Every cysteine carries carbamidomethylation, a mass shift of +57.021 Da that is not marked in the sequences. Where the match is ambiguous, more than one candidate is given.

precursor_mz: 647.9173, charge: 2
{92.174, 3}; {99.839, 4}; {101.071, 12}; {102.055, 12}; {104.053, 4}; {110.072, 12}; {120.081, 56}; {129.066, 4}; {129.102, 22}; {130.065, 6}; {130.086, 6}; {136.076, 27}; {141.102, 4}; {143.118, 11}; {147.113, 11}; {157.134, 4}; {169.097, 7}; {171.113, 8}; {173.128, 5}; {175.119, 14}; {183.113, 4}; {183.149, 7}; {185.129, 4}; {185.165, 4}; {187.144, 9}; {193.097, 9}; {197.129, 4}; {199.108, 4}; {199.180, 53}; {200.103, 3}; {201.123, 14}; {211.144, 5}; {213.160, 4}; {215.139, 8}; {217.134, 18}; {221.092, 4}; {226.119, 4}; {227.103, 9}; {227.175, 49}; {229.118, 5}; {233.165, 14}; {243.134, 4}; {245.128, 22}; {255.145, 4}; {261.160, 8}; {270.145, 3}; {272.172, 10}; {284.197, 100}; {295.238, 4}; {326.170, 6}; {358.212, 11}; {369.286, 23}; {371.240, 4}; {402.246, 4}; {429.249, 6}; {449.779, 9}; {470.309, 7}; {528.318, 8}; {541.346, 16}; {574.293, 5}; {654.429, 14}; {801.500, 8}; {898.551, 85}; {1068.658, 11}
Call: LLGLPFIAVVPR
Est. probability: 99%
Elemental formula: C64H107N15O13 | Theoretical neutral mass: 1293.8173 Da | Error: +2.1 ppm | Backbone bonds with an ion: 10 of 11 | Protein match: L-cysteine desulfhydrase Cds1 (cds1, B6EH69) | Residues: 95-106 | Species: Aliivibrio salmonicida | Residues the ladder does not order: none
Explained peaks: {"120.081": "imm. F", "143.118": "internal LG-CO", "157.134": "internal IA-CO", "171.113": "internal LG", "175.119": "y1", "183.149": "internal LP-CO", "185.129": "internal IA", "197.129": "internal VP", "199.180": "a2", "211.144": "internal LP", "217.134": "internal PF-CO", "227.175": "b2", "233.165": "internal FI-CO", "245.128": "internal PF", "255.145": "y2-NH3", "261.160": "internal FI", "272.172": "y2", "284.197": "b3", "358.212": "internal LPF", "371.240": "y3", "429.249": "internal PFIA", "449.779": "y8^2", "470.309": "y4", "528.318": "internal PFIAV", "541.346": "y5", "654.429": "y6", "801.500": "y7", "898.551": "y8", "1068.658": "y10"}

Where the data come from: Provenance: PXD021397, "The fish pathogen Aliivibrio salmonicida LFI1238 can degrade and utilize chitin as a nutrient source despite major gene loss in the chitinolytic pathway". The sample is from Aliivibrio salmonicida LFI1238. Experimental condition: strain: LFI1238; medium: minimal medium with 1% beta-chitin as sole carbon source; time: mid-exponential phase. The enzyme used for digestion was trypsin. Measured on Q Exactive (HCD).